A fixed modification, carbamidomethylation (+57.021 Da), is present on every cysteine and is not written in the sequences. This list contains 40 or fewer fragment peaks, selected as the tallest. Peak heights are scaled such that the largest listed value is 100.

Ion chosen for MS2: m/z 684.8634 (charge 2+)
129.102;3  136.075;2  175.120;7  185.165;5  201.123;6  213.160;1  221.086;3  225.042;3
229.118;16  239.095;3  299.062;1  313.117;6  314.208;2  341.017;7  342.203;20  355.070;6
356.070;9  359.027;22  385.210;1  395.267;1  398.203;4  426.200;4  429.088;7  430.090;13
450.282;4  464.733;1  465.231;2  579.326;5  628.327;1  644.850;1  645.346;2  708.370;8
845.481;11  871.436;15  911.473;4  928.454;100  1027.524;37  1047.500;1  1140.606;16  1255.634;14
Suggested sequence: IDLVGYEEFKR - almost certain, 99%
Mods: none; Formula: C63H97N15O19; Calculated monoisotopic mass: 1367.7085 Da; Mass error: +2.7 ppm; Backbone bonds with an ion: 9 of 10; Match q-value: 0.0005; Taxon: Trichoplusia ni; Order not shown by the fragments: F9-K10
Peak assignments:
ion	m/z
imm. Y	136.075
y1	175.120
LV-CO internal	185.165
a2	201.123
LV internal	213.160
b2	229.118
a3	314.208
b3	342.203
DLVG internal	385.210
y3	450.282
y7++	464.733
y4	579.326
y10++	628.327
y5	708.370
y6	871.436
y7	928.454
y8	1027.524
y9	1140.606
y10	1255.634

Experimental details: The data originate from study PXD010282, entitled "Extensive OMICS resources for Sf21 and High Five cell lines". Species listed for the study: Spodoptera frugiperda and Trichoplusia ni. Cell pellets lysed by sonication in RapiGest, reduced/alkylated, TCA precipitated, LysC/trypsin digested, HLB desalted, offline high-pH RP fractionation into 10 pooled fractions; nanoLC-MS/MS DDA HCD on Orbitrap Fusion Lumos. Sample conditions: strain: High Five; material: cells; extract: tryptic peptides, high pH reversed-phase prefractionated; method: MaxQuant Andromeda peak list, HCD FTMS. The digest was prepared with trypsin. These are deconvoluted peaks, so an ion of higher charge, the precursor included, can appear at its 1+ m/z.